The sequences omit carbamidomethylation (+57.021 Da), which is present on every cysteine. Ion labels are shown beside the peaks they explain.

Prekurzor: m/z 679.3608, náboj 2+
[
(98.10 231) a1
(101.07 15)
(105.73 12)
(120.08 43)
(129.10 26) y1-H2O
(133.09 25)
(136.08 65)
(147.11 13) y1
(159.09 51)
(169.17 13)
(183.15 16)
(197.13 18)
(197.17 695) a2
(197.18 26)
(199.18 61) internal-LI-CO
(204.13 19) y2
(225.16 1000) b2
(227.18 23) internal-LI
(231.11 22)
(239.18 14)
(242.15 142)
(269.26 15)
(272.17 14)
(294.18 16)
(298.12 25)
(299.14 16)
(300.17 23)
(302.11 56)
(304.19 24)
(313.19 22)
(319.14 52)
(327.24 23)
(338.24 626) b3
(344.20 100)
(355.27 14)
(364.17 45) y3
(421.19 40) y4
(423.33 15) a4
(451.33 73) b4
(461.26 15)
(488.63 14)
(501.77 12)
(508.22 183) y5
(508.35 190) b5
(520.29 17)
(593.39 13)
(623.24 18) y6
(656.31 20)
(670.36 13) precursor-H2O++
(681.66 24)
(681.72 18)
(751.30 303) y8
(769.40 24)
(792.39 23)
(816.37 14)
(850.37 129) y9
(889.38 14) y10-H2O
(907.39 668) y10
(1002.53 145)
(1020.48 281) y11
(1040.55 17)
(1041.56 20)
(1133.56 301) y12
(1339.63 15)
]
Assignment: [Delta:H(2)C(2)]-VVLIGVAGDSGCGK [fairly confident, 90%]
From protein: Phosphoribulokinase (prk, P37101)
Location: 8-21
Neutral mass: 1356.707 Da

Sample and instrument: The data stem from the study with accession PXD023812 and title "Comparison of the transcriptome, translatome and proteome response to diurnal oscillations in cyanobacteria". Material from Synechocystis sp. PCC 6803 substr. GT-I was analysed. The sample: strain: PCC 6803 substrain GT-I; material: cells; medium: BG-11; setting: turbidostat photobioreactor, artificial day-night light regime, 7% CO2. Proteolysis: trypsin. Precursors were fragmented using HCD; instrument: Q Exactive HF.